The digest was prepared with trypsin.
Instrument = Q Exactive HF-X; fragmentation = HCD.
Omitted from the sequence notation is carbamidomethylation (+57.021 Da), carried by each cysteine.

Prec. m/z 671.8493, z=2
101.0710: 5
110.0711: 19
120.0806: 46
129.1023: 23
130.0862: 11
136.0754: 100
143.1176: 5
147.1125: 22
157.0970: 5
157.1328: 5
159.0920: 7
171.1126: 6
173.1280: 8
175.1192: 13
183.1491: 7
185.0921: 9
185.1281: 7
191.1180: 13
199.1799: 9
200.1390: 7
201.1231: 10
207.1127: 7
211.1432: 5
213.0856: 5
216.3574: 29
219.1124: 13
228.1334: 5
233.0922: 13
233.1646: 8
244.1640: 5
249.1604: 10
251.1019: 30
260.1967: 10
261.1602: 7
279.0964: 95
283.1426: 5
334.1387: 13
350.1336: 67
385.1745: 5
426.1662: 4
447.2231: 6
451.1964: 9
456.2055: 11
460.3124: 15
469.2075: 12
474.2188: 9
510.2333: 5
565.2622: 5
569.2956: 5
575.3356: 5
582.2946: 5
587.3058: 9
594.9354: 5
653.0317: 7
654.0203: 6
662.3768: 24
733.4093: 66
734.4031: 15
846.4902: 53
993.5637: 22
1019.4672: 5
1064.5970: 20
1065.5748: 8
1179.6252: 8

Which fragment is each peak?
136.08 = imm Y; 279.10 = b2+; 350.13 = b3+; 733.41 = y7+; 846.49 = y8+; 120.08 = imm F; 251.10 = a2+; 662.38 = y6+; 129.10 = y1-H2O+; 993.56 = y9+; 147.11 = y1+; 1064.60 = y10+; 460.31 = y4+; 219.11 = int AF; 334.14 = int DAF; 191.12 = int AF-CO; 130.09 = y1-NH3+; 260.20 = y2+; 201.12 = int SL; 173.13 = int SL-CO; 233.16 = int FL-CO; 1179.63 = y11+; 261.16 = int FL; 185.13 = int LA; 447.22 = int DAFL; 157.13 = int LA-CO; 575.34 = y5+

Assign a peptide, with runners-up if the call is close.
YDAFLASDSLIK
Assignment confidence: 99%

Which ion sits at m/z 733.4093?
m/z 733.4093, ion y7+, the last 7 residues (ASDSLIK), charge 1+.

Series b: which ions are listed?
b2 and b3.